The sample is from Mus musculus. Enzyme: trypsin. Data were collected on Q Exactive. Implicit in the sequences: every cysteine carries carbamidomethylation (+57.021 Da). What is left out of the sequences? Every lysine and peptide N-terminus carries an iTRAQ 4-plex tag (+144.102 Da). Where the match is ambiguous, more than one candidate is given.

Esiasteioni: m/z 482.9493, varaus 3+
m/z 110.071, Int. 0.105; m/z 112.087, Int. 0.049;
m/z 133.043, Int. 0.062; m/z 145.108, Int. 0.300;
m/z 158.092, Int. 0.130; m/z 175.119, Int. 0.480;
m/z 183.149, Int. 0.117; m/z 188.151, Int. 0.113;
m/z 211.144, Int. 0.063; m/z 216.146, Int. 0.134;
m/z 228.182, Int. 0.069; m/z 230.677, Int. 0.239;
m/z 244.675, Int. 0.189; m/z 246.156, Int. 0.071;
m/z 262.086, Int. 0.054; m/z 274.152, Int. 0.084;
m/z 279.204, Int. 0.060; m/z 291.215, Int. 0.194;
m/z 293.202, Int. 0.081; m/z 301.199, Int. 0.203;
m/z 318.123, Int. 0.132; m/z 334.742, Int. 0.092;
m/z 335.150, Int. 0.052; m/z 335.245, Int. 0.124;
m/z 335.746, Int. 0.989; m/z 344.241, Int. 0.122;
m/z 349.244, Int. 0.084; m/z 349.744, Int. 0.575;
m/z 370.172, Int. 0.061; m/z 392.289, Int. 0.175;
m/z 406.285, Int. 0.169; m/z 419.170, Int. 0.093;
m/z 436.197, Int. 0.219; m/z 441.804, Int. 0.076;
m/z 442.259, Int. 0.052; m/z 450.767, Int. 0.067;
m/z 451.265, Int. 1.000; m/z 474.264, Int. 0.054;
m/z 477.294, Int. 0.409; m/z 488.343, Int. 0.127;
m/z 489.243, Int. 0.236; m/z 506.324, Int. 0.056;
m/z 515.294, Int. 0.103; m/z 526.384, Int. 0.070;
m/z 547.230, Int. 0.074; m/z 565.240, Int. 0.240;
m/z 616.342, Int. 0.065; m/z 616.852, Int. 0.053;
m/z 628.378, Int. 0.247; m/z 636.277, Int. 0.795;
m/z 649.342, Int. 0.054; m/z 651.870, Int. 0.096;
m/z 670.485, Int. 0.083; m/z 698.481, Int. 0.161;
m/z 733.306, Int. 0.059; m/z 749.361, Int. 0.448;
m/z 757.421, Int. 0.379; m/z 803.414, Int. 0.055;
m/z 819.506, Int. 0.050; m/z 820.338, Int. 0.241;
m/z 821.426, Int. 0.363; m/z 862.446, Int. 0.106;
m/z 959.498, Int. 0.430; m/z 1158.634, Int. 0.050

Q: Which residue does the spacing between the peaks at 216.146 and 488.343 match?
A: The interval measures 272.197 and matches lysine (K) with an iTRAQ 4-plex tag, residue mass 272.197.

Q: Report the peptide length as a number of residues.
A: Its length is 10 residues.

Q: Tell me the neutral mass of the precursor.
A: In daltons, 1445.826, from (m/z − 1.00728) × 3.

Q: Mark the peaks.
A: imm(R-NH3) 112.087, imm(C(cam)) 133.043, tag ion 145.108, y1-NH3 158.092, y1 175.119, int. PI-CO 183.149, a1 188.151, int. PI 211.144, b1 216.146, b2++ 244.675, int. TC 262.086, b3++ 293.202, y2-NH3 318.123, y2 335.150, b4++ 349.744, b5++ 406.285, y3-NH3 419.170, y3 436.197, b6++ 441.804, b2 488.343, b7++ 506.324, y4-H2O 547.230, y4 565.240, y5 636.277, a4 670.485, b4 698.481, y6 749.361, y7 862.446, y8 959.498

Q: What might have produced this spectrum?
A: AKPIIAETCR
Estimated confidence: 0.99

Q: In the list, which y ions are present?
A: y1, y2, y3, y4, y5, y6, y7 and y8.

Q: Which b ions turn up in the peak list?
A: b1, b2, b3, b4, b5, b6 and b7.